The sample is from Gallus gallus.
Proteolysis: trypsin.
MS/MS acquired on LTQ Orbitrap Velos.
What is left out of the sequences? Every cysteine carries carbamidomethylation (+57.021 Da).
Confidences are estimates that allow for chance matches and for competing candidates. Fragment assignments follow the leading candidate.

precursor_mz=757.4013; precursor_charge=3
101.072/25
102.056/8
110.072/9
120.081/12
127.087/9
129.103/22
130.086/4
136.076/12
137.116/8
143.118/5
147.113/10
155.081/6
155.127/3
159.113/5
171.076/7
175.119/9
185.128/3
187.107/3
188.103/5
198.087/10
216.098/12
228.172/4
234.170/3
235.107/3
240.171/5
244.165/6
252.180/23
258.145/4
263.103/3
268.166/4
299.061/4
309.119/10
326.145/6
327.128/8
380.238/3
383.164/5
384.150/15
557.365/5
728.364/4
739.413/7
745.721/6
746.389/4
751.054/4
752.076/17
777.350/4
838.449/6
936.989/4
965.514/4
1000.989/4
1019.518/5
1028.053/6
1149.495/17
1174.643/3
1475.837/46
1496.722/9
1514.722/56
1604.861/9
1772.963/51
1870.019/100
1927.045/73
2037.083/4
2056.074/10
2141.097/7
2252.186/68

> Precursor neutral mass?
Applying (m/z − 1.00728) × 3 yields 2269.182 Da.

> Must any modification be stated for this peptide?
Yes. Modification entry: a heavy SILAC label on R10 and a heavy SILAC label on K21.

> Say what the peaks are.
y1 +K[+8.0142] 155.127, y2 +P 252.180, y3 +Q 380.238, y13 1475.837, y14 +E 1604.861, y16 +PA 1772.963, y17 +P 1870.019, y18 +G 1927.045, y19^2+ +Q 1028.053, b2 +QS 216.098, y1-H2O 137.116, y2-H2O 234.170, y19-H2O 2037.083, b2-H2O 198.087, b3-H2O 326.145, b3-NH3 327.128, b4-H2O 383.164, b4-NH3 384.150, b8-H2O 777.350, b18-H2O^2+ 936.989, a1 101.072, a2 188.103, internal GP-CO 127.087, internal GP 155.081, internal GPL 268.166, Imm-E 102.056

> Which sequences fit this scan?
QSQGPPAEPR[+10.0083]PEPGPLLEQPK[+8.0142], secure

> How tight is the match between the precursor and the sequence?
The expected m/z is 757.4013, making the error 0.0 ppm.

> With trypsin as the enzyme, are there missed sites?
Count: 0.

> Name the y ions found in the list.
y1, y2, y3, y13, y14, y16, y17, y18 and y19.